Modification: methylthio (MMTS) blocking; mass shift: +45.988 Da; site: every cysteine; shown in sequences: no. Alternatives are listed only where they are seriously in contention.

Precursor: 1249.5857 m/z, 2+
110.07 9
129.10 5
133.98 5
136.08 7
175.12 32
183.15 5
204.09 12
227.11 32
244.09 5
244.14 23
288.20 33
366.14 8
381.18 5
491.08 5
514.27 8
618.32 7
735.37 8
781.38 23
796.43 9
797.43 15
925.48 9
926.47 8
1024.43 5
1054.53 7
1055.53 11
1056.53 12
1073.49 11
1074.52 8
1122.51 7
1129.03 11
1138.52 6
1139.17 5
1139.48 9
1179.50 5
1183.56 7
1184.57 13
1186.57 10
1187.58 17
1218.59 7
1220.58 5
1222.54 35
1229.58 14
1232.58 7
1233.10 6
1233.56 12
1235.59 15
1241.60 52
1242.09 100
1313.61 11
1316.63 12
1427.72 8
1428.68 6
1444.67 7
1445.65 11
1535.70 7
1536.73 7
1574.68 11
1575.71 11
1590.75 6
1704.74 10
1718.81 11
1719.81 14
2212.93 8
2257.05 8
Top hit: SRPLNVEEEEEIYEYSNELR - near certain, 99%
Modified residues: none
Explained intensity: 28%
Bond coverage: 11 of 19
Species: Saccharomyces cerevisiae
Precursor neutral mass: 2497.157 Da
Order taken from the database: S1-R2, P3-E7, Y13-E14, S16-E18
Marked peaks: 136.08 [immonium Y] | 175.12 [y1] | 227.11 [b2-NH3] | 244.14 [b2] | 288.20 [y2] | 514.27 [y4-NH3] | 618.32 [y5] | 781.38 [y6] | 796.43 [b7] | 925.48 [b8] | 1054.53 [b9] | 1073.49 [y8] | 1183.56 [b10] | 1186.57 [y9] | 1444.67 [y11]

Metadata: Derived from Saccharomyces cerevisiae. Experimental condition: material: mitochondria; method: Orbitrap Exploris 480, DDA positive mode. Digested with trypsin.